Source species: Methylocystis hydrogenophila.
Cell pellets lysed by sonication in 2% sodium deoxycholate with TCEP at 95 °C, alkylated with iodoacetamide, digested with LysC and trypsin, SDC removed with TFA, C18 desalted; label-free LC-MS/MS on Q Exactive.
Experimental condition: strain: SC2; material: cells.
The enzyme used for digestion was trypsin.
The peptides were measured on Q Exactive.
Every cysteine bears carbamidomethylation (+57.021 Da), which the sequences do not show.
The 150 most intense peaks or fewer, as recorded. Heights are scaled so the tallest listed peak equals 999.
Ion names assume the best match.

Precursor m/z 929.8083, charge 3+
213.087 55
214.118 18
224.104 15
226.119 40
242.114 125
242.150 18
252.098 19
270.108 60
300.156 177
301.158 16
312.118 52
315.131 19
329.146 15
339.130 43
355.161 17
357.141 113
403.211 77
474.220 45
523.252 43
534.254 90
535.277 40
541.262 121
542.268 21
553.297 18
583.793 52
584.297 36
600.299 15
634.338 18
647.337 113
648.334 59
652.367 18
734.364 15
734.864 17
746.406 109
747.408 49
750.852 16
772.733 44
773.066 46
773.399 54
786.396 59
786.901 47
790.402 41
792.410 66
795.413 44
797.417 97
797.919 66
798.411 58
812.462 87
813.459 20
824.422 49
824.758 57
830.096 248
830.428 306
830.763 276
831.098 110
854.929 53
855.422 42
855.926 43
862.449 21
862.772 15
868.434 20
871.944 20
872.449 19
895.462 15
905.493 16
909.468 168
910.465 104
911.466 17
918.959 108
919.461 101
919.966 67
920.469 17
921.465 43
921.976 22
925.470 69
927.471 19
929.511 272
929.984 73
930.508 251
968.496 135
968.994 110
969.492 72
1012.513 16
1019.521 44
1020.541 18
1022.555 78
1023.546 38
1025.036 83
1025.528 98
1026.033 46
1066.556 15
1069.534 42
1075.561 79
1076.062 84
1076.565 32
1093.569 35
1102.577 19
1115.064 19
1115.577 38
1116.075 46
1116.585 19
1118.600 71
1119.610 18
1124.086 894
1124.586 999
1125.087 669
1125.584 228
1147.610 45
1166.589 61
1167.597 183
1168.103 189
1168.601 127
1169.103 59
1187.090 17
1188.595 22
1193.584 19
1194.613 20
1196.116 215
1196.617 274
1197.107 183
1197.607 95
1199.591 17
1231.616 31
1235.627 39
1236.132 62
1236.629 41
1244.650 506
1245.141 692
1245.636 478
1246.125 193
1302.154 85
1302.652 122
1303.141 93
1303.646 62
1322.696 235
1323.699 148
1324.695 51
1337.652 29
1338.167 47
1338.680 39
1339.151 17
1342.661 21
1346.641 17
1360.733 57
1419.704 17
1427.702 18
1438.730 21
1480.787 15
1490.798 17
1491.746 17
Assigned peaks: 1124.586 y20²⁺ 13C, 1124.086 y20²⁺, 1245.141 y23²⁺ 13C, 1125.087 y20²⁺ 13C2, 1244.650 y23²⁺, 1245.636 y23²⁺ 13C2, 830.428 y23³⁺ 13C, 830.763 y23³⁺ 13C2, 1196.617 y22²⁺ 13C, 830.096 y23³⁺, 1322.696 y12, 1125.584 y20²⁺ 13C3, 1196.116 y22²⁺, 1168.103 y21²⁺ 13C, 1167.597 y21²⁺, 300.156 b3, 909.468 y7, 1323.699 y12 13C, 968.496 y17²⁺, 1168.601 y21²⁺ 13C2, 242.114 internal PGS, 1302.652 y24²⁺ 13C, 541.262 b6, 647.337 y5, 357.141 internal DPGS, 968.994 y17²⁺ 13C, 831.098 y23³⁺ 13C3, 746.406 y6, 918.959 y16²⁺, 910.465 y7 13C, 919.461 y16²⁺ 13C, 797.417 y14²⁺, 534.254 y4, 1302.154 y24²⁺, 1076.062 y19²⁺ 13C, 1025.036 y18²⁺, 1075.561 y19²⁺, 1022.555 y8, 403.211 y3, 969.492 y17²⁺ 13C2, 919.966 y16²⁺ 13C2, 797.919 y14²⁺ 13C, 1236.132 y23-H2O²⁺ 13C, 270.108 internal DPG, 1169.103 y21²⁺ 13C3, 213.087 internal DP, 854.929 y15²⁺, 1324.695 y12 13C2, 747.408 y6 13C, 1116.075 y20-NH3²⁺ 13C, 523.252 b6-H2O, 1236.629 y23-H2O²⁺ 13C2, 1235.627 y23-H2O²⁺, 1115.577 y20-NH3²⁺, 1076.565 y19²⁺ 13C2, 542.268 b6 13C, 868.434 y24³⁺, 1116.585 y20-NH3²⁺ 13C2, 553.297 internal PGSPTL, 1419.704 y13-H2O, 911.466 y7 13C2, 920.469 y16²⁺ 13C3, 301.158 b3 13C, 1012.513 b20-H2O²⁺, 1066.556 y19-H2O²⁺, 224.104 internal PGS-H2O
Putative peptide: LADPGSPTLVQDRDGATALYVLMPMR
Confidence in the match: confident, 99%
Mods: none; Calculated mass: 2786.4095 Da; Matched intensity: 73%; Cleavages seen: 18 of 25; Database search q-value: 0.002; Measured neutral mass: 2786.403 Da; Residues the ladder does not order: L1-A2, R13-D14, G15-A18, P24-R26